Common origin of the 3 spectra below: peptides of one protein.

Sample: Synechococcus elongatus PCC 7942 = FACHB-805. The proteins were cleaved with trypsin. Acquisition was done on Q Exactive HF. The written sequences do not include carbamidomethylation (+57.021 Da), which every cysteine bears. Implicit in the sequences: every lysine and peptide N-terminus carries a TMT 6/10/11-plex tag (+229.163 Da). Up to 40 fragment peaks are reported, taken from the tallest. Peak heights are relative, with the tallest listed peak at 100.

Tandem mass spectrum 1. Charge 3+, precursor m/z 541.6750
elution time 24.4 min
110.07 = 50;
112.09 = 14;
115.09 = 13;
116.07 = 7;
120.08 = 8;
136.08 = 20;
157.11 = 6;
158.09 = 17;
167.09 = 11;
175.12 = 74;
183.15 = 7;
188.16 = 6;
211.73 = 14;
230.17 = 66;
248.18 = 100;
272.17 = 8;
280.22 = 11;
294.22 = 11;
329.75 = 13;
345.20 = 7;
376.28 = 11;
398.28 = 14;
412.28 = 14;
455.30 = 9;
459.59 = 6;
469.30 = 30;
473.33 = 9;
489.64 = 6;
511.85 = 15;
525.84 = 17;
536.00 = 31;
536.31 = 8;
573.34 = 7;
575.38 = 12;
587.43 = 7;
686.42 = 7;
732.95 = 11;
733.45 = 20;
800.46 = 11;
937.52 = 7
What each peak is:
175.12	y1
573.34	y5
686.42	y6
800.46	y7
937.52	y8
587.43	b1
294.22	b1^2
412.28	b3^2
469.30	b4^2
525.84	b5^2
575.38	b6^2
157.11	y1-H2O
158.09	y1-NH3
536.00	precursor-NH3^3
110.07	immonium H
112.09	immonium R-NH3
230.17	tag ion
Best hit: KVHNLVIGER - confident

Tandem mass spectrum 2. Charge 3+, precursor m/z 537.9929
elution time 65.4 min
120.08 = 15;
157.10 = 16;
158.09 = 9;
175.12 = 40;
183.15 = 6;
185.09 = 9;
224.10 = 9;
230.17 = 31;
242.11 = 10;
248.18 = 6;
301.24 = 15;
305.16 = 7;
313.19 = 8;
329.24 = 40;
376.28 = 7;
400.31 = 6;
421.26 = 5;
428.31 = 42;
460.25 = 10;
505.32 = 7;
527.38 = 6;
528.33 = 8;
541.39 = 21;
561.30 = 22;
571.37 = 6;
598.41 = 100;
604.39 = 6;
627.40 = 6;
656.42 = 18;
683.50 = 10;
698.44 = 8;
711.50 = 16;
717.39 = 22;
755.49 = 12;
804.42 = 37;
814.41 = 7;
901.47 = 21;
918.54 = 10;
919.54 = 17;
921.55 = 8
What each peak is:
175.12	y1
460.25	y4
561.30	y5
717.39	y7
804.42	y8
901.47	y9
329.24	b1
428.31	b2
541.39	b3
598.41	b4
711.50	b5
158.09	y1-NH3
301.24	a1
400.31	a2
683.50	a5
157.10	internal-GV
185.09	internal-PS
224.10	internal-PSG-H2O
242.11	internal-PSG
230.17	tag ion
Best hit: VVIGIPSGVTGVER - confident

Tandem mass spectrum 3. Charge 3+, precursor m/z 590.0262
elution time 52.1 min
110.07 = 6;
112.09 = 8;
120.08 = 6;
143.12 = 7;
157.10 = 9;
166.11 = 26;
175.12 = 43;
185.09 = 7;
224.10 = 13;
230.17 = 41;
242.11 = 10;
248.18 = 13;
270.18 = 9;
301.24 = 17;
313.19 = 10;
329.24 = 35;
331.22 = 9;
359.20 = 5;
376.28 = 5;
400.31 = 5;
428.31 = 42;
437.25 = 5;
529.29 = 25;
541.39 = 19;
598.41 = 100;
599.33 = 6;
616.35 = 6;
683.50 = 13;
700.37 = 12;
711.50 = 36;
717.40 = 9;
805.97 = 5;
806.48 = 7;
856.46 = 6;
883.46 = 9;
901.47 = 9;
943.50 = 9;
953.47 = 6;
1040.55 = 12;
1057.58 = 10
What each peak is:
175.12	y1
331.22	y2
166.11	y2^2
616.35	y5
717.40	y6
359.20	y6^2
437.25	y8^2
1057.58	y10
529.29	y10^2
329.24	b1
428.31	b2
541.39	b3
598.41	b4
711.50	b5
599.33	y5-NH3
700.37	y6-NH3
856.46	y8-NH3
943.50	y9-NH3
1040.55	y10-NH3
301.24	a1
400.31	a2
683.50	a5
157.10	internal-GV
185.09	internal-PS
224.10	internal-PSG-H2O
242.11	internal-PSG
270.18	internal-VIG
112.09	immonium R-NH3
230.17	tag ion
Best hit: VVIGIPSGVTGVERR - confident

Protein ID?
Cell shape-determining protein MreB (mreB, Q31RI7).

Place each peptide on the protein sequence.
VVIGIPSGVTGVER (104-117), VVIGIPSGVTGVERR (104-118), KVHNLVIGER (198-207).

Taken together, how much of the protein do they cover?
The coverage comes to 25 of 345 residues, or 7%.